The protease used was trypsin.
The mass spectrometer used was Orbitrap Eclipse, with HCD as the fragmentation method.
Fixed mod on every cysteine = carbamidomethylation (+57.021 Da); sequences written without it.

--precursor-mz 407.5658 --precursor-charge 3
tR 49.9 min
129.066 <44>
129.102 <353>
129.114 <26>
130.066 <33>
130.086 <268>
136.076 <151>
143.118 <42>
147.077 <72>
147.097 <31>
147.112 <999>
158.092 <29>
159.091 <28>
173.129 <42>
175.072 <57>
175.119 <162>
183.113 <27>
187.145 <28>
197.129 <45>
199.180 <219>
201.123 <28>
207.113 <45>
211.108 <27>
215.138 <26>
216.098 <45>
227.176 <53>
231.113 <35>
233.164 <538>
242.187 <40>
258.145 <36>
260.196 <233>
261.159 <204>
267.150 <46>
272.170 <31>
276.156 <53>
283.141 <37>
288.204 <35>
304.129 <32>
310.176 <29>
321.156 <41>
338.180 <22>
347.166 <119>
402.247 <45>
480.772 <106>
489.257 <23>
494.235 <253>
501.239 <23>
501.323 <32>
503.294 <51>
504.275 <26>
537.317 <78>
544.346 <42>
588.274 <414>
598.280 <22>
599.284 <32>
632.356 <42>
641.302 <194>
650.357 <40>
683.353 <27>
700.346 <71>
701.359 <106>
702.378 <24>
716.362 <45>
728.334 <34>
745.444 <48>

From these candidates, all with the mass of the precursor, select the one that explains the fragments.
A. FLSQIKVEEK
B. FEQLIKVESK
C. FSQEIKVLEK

Answer: A, FLSQIKVEEK. b and y ions matched to peaks: 8 for A, 2 for B and 3 for C.

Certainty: 99%
What each peak is: 129.102 -> y1-H2O+, 130.066 -> y2-NH3++, 130.086 -> y1-NH3+, 147.112 -> y1+, 233.164 -> a2+, 258.145 -> y2-H2O+, 261.159 -> b2+, 276.156 -> y2+, 480.772 -> y8++, 504.275 -> y4+, 537.317 -> y9++, 632.356 -> y5+, 745.444 -> y6+